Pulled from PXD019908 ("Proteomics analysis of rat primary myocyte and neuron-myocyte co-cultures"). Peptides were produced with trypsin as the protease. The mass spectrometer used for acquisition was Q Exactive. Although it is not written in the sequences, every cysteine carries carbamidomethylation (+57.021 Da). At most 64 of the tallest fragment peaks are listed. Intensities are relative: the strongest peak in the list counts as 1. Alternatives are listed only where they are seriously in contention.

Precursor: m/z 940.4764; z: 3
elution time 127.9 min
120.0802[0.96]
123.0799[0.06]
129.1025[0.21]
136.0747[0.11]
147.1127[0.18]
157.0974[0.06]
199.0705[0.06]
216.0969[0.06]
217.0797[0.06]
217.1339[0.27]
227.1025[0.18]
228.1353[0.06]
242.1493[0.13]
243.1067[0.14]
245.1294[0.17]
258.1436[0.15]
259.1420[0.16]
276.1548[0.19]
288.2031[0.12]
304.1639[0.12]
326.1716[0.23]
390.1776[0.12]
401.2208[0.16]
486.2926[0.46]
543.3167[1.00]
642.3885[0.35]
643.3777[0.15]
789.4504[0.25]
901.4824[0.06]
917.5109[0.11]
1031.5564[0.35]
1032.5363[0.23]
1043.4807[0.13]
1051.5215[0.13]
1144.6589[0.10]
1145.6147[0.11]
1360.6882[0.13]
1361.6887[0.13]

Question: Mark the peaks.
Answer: 147.1127 y1; 276.1548 y2; 486.2926 y4; 543.3167 y5; 642.3885 y6; 789.4504 y7; 917.5109 y8; 1031.5564 y9; 1144.6589 y10; 1360.6882 y12; 157.0974 b2; 304.1639 b3; 401.2208 b4; 258.1436 y2-18; 129.1025 a2; 216.0969 internal SQ; 217.1339 internal FP-28; 227.1025 internal PE; 228.1353 internal IN; 243.1067 internal NQ; 245.1294 internal FP; 326.1716 internal PEV; 390.1776 internal NQF; 120.0802 imm F; 1361.6887 y12 13C

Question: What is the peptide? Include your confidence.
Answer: GVFPFPEVSQEELSEINQFVGPLEK, probability 0.99

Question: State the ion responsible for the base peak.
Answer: m/z 543.3167 is assigned as y5, that is, the last 5 residues (GPLEK), charge 1+.

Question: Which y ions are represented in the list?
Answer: y1, y2, y4, y5, y6, y7, y8, y9, y10 and y12.

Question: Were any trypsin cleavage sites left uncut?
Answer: No, none.